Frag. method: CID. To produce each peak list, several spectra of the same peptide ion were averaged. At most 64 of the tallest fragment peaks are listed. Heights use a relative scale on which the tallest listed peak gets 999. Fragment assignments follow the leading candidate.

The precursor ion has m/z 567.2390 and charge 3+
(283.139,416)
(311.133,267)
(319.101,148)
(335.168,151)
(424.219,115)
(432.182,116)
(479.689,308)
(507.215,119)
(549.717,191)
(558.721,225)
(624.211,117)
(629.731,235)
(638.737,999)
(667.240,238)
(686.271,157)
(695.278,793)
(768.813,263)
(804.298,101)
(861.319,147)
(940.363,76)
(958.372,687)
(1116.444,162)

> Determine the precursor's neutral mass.
Evaluating 3 × (m/z − 1.00728) gives 1698.695 Da.

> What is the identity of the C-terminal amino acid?
K, that is, lysine.

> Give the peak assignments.
a2: 283.139
b2: 311.133
int C[Carbamidomethyl]GT: 319.101
y3: 335.168
b3: 424.219
y4-H2O: 432.182
y9++: 479.689
y5: 507.215
y11-H2O++: 549.717
y11++: 558.721
int PGHC[Carbamidomethyl]GN[Deamidated]: 624.211
y12-H2O++: 629.731
y12++: 638.737
y6: 667.240
y13-H2O++: 686.271
y13++: 695.278
y14++: 768.813
y7: 804.298
y8: 861.319
y9: 958.372
y11: 1116.444

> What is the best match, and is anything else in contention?
YFIC[Carbamidomethyl]GTPGHC[Carbamidomethyl]GN[Deamidated]GMK
Estimated confidence: 99%
Competing matches: none found

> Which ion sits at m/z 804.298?
m/z 804.298 corresponds to y7, i.e. the last 7 residues (HCGNGMK), charge 1+.

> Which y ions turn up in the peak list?
y3, y5, y6, y7, y8, y9, y11, y12, y13 and y14.

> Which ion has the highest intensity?
m/z 638.737 represents y12++, namely the last 12 residues (CGTPGHCGNGMK), charge 2+.